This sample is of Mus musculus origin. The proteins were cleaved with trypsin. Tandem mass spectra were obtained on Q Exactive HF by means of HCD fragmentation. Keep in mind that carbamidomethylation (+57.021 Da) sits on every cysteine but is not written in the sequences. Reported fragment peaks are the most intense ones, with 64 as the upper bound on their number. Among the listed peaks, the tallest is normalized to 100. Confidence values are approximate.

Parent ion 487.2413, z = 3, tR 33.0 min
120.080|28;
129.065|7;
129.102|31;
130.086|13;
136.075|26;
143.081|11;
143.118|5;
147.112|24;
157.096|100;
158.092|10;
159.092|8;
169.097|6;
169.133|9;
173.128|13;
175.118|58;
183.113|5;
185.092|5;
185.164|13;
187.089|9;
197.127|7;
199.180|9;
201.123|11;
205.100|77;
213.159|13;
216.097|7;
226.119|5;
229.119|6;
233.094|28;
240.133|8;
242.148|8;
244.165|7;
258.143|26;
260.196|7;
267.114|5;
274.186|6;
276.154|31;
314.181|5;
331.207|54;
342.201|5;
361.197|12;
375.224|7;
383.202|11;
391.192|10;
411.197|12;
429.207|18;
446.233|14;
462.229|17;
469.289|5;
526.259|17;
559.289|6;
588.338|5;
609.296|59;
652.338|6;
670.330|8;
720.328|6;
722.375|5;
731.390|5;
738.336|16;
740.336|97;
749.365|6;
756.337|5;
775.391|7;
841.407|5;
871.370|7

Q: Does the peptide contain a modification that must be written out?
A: No modifications to list.

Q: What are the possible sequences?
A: KQGDPPVEFATDR
P(correct): 99%

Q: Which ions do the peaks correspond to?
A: 609.30 is y5, 175.12 is y1, 120.08 is b2-H2O 2+, 429.21 is b4, 526.26 is b5, 462.23 is y4, 738.34 is y6, 411.20 is b4-H2O, 158.09 is y1-NH3, 391.19 is y3, 240.13 is b2-NH3, 720.33 is y6-H2O, 722.38 is b7, 314.18 is b3

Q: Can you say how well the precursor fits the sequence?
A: The theoretical value, m/z 487.2440, yields a relative error of -5.6 ppm.

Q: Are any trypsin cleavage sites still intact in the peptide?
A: 1 found, after K1.

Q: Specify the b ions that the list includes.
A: b3, b4, b5 and b7.